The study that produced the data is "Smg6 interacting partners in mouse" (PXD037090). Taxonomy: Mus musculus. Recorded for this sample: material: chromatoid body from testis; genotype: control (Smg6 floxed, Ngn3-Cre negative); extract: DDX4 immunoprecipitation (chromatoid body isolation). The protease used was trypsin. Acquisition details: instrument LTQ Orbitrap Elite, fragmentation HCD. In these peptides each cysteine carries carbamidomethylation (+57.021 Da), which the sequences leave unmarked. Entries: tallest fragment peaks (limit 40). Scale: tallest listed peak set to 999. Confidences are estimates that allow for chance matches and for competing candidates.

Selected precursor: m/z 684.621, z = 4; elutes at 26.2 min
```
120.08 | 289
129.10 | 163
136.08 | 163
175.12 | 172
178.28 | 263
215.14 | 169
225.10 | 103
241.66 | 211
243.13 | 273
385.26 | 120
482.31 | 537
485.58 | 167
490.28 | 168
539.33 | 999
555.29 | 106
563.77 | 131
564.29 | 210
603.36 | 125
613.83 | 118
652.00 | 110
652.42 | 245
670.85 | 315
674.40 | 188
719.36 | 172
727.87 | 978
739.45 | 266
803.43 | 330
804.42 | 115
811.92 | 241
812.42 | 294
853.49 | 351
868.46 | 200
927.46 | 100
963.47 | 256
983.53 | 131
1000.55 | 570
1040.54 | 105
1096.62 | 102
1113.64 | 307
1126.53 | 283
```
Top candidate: SHKLFENALSVNNPALFNSLGPPLR
Certainty: confident
PTMs: none | Calculated monoisotopic mass: 2734.4555 Da | Intensity explained: 72% | Bond coverage: 15 of 24 | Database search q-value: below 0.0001 | Protein match: Tudor domain-containing protein 1 (Tdrd1, Q99MV1) | Location: 135-159 | Stretches of unproven order: S1-H2, K3-A8, L9-S10, P14-A15, P23-L24
Peak identities:
120.08	imm F
175.12	y1
225.10	b2
241.66	y4++
385.26	y3
482.31	y4
485.58	b13+++
539.33	y5
555.29	b10-H2O++
564.29	b10++
613.83	b11++
652.42	y6
670.85	b12++
719.36	b13-NH3++
727.87	b13++
739.45	y7
811.92	b15++
812.42	b15++ 13C
853.49	y8
868.46	b16++
927.46	b8
983.53	y9-NH3
1000.55	y9
1096.62	y10-NH3
1113.64	y10